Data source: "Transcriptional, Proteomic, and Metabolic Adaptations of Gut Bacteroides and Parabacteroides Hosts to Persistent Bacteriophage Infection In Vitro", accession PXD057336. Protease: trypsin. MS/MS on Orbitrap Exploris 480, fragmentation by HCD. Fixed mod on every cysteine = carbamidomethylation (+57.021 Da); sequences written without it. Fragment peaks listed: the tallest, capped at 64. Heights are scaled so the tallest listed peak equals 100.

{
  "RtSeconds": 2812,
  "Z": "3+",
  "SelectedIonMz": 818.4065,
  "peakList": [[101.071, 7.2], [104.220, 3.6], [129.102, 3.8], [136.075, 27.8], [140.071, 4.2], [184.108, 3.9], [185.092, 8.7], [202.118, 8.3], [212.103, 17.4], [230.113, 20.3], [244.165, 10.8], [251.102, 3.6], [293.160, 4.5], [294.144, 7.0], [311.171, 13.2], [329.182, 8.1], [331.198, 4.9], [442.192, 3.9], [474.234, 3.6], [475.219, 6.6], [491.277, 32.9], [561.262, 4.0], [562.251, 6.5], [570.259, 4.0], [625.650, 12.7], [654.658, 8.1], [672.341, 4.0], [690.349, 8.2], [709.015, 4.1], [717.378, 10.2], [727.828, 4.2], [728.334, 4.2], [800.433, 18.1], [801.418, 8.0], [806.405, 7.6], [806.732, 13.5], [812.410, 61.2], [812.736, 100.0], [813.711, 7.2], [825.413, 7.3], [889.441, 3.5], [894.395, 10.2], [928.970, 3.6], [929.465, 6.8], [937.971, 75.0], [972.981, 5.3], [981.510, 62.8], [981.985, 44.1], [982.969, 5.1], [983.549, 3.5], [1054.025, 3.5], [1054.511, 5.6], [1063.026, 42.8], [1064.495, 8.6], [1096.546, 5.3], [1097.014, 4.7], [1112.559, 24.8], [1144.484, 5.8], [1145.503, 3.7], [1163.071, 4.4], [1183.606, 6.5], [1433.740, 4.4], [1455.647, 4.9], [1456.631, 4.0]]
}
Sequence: QTVYSPQTDHLSDPNRPSVSPK - secure
PTMs: none
Chemical formula: C105H165N31O37
Theoretical neutral mass: 2452.1983 Da
Share of listed intensity explained: 68%
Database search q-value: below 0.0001
Protein: Sigma-54-dependent Fis family transcriptional regulator (DWX27_10735, A0A3E4KPB8)
Position in protein: 126-147
Species: Bacteroides intestinalis
Measured neutral mass: 2452.198 Da
Identified fragments:
- a1, 101.07
- y1-H2O, 129.10
- imm(Y), 136.08
- internal SP, 185.09
- a2, 202.12
- b2-H2O, 212.10
- b2, 230.11
- y2, 244.17
- internal YS, 251.10
- b3-H2O, 311.17
- b3, 329.18
- y3, 331.20
- internal PQTD, 442.19
- b4-H2O, 474.23
- b4-NH3, 475.22
- y9²⁺, 491.28
- b5-H2O, 561.26
- b5-NH3, 562.25
- b10-H2O²⁺, 570.26
- y19³⁺, 709.02
- y13²⁺, 717.38
- b13-H2O²⁺, 727.83
- b13-H2O²⁺+i, 728.33
- prec-H2O³⁺, 812.41
- prec-NH3³⁺, 812.74
- y15²⁺, 825.41
- y16²⁺, 889.44
- y17-H2O²⁺, 928.97
- y17-NH3²⁺, 929.47
- y17²⁺, 937.97
- y18-NH3²⁺, 972.98
- y19-NH3²⁺, 1054.51
- y19²⁺, 1063.03
- b20-NH3²⁺, 1097.01
- y20²⁺, 1112.56
- y21²⁺, 1163.07
- y11, 1183.61
- y13, 1433.74
- b13-NH3, 1455.65